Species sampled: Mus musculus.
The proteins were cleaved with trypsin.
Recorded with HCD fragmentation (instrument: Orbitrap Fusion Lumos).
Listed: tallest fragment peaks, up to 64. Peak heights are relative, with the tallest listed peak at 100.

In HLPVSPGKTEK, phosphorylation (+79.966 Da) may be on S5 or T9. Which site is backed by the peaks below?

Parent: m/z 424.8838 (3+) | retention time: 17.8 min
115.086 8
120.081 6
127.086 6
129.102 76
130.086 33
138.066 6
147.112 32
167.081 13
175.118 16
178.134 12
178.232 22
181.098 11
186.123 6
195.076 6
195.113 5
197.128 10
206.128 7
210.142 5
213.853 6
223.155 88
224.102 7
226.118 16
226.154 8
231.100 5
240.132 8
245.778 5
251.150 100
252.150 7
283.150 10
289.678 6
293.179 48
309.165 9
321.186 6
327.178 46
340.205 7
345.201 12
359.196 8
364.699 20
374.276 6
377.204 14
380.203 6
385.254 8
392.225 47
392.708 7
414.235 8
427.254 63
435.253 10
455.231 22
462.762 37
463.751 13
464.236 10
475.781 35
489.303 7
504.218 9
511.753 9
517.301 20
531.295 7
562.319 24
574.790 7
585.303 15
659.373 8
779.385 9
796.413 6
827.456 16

The modification lies on S5, hence HLPVS(ph)PGKTEK. What is seen for y3 at 377.204, y5 at 562.319 and y6 at 659.373 fits S5 and does not fit T9.

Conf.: confident
Fragment ions: 147.112 y1, 377.204 y3, 562.319 y5, 659.373 y6, 511.753 y9++, 251.150 b2, 129.102 y1-H2O, 130.086 y1-NH3, 359.196 y3-H2O, 321.186 y6-H2O++, 364.699 y7-H3PO4++, 827.456 y8-H3PO4, 414.235 y8-H3PO4++, 462.762 y9-H3PO4++, 223.155 a2, 392.225 precursor-H3PO4+++